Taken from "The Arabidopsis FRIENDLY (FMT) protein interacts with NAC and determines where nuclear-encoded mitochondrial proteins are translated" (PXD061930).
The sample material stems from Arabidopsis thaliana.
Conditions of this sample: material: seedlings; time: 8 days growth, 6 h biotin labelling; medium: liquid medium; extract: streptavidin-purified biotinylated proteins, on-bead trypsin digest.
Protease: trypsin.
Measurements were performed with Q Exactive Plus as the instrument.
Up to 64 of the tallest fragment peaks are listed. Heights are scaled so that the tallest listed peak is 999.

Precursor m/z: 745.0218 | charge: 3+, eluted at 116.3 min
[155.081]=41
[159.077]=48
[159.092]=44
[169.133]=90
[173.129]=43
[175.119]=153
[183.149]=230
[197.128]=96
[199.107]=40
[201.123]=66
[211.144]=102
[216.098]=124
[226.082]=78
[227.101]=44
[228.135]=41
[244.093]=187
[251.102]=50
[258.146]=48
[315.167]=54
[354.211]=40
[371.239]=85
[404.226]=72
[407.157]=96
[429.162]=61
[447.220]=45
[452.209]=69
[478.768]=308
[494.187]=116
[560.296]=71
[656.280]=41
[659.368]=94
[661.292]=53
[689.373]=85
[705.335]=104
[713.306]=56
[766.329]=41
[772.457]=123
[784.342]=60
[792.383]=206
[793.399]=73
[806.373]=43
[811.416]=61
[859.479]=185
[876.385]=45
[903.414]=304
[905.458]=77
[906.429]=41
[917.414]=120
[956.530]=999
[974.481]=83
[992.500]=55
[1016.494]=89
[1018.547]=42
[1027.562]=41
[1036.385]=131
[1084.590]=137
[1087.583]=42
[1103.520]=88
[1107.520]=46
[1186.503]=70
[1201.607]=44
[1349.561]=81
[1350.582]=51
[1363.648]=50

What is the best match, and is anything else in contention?
NEYSPESDGGLGAPLGGNFPVR [0.99]

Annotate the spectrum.
169.133 is PV-CO internal | 175.119 is y_1 | 183.149 is PL-CO internal | 197.128 is PV internal | 199.107 is PE-CO internal | 211.144 is PL internal | 216.098 is a_2 | 226.082 is b_2-H2O | 227.101 is PE internal | 228.135 is GGL internal | 244.093 is b_2 | 251.102 is YS internal | 354.211 is y_3-NH3 | 371.239 is y_3 | 407.157 is b_3 | 429.162 is PESD internal | 478.768 is y_9++ | 494.187 is b_4 | 689.373 is y_6 | 859.479 is y_8 | 956.530 is y_9 | 1027.562 is y_10 | 1036.385 is b_10 | 1084.590 is y_11

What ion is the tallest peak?
The peak at m/z 956.530 belongs to y_9, i.e. the last 9 residues (PLGGNFPVR), charge 1+.